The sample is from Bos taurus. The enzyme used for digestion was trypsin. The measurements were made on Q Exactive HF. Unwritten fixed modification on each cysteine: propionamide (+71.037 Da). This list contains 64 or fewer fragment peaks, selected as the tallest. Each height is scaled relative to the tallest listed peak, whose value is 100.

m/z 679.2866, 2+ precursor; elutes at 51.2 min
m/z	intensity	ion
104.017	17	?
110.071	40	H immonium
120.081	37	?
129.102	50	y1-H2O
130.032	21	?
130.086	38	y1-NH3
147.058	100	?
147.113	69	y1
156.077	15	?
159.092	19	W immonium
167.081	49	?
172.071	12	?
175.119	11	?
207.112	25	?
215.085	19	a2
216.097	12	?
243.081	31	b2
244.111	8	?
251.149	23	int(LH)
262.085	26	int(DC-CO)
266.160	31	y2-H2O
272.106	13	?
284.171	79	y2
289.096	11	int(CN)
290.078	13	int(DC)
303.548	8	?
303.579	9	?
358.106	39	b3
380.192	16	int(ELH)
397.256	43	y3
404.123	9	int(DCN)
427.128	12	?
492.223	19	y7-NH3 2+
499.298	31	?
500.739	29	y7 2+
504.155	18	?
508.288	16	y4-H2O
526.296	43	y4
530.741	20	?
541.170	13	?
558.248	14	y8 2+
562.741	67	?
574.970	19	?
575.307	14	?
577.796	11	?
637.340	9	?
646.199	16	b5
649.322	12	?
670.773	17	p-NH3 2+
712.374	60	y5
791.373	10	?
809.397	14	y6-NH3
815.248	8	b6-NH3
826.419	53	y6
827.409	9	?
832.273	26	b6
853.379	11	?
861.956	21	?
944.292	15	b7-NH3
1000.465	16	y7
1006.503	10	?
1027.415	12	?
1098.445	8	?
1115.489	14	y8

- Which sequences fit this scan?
  1. [Gln->pyro-Glu]-QMDCNWELHK, probability 0.99

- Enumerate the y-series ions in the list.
  y1, y2, y3, y4, y5, y6, y7 and y8.

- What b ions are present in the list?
  b2, b3, b5 and b6.